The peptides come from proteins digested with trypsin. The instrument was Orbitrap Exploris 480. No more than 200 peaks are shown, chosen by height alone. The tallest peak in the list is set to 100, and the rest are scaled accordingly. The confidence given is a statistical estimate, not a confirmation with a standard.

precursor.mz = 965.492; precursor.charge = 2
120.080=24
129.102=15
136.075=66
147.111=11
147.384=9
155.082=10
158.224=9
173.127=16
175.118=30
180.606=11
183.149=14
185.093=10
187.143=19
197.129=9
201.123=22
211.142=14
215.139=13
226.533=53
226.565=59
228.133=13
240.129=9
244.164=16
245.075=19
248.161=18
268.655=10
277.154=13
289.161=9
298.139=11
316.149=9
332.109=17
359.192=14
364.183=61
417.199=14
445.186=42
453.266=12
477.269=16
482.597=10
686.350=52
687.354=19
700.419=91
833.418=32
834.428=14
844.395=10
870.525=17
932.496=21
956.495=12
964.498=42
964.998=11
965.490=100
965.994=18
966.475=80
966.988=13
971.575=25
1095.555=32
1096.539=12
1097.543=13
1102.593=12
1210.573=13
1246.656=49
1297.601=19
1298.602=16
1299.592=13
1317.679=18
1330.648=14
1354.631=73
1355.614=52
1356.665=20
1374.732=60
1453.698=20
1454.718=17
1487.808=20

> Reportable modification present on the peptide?
No modification to report.

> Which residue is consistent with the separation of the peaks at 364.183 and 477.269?
A difference of 113.086 is observed; it matches leucine or isoleucine (L/I), residue mass 113.084.

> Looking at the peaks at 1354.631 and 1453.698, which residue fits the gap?
Between the peaks lies a gap of 99.067, matching valine (V), for which the residue mass is 99.068.

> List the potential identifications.
1. SLYLVGSDYVFPQTANR (0.99)

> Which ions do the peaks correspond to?
120.080 is immonium F, 136.075 is immonium Y, 173.127 is a2, 175.118 is y1, 201.123 is b2, 289.161 is y2, 364.183 is b3, 477.269 is b4, 686.350 is y6, 687.354 is y6 isotope, 833.418 is y7, 834.428 is y7 isotope, 932.496 is y8, 956.495 is prec-H2O^2+, 965.490 is prec^2+, 965.994 is prec^2+ isotope, 1095.555 is y9, 1097.543 is b10, 1210.573 is y10, 1297.601 is y11, 1298.602 is y11 isotope, 1354.631 is y12, 1453.698 is y13